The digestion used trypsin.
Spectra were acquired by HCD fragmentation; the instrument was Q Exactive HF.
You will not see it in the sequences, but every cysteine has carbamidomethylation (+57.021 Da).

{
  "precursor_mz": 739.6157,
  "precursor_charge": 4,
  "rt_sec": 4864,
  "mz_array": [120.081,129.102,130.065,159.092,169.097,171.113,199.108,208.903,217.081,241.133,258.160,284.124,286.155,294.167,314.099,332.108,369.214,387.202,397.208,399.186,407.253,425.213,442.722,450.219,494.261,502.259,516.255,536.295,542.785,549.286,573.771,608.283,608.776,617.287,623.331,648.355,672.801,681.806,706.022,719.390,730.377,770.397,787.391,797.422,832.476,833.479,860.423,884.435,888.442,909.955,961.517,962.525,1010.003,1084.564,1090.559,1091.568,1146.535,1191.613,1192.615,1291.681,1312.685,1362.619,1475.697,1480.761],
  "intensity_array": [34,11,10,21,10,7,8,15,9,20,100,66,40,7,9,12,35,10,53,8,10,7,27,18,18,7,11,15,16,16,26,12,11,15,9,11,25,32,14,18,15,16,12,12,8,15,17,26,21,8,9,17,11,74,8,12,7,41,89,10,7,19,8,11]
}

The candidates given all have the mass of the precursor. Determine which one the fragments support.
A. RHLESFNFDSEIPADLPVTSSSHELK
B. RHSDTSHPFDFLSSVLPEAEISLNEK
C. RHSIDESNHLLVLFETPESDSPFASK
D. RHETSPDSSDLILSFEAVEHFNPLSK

The answer is A. Matches (b and y ions) = 22 for A, 1 for B, 2 for C and 2 for D.

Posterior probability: 99%
Peak labels: 120.081 imm. F, 129.102 y1-H2O, 284.124 int(PAD), 294.167 b2, 314.099 int(DSE-H2O), 332.108 int(DSE), 397.208 int(IPAD), 407.253 b3, 442.722 b7++, 494.261 y9++, 516.255 b8++, 536.295 b4, 542.785 y10++, 573.771 b9++, 608.283 b10-H2O++, 608.776 b10-NH3++, 617.287 b10++, 623.331 b5, 672.801 b11-H2O++, 681.806 b11++, 770.397 b6, 787.391 y7, 797.422 y15++, 884.435 b7, 888.442 y8, 1084.564 y10, 1146.535 b9, 1312.685 y12, 1362.619 b11, 1475.697 b12, 1480.761 y14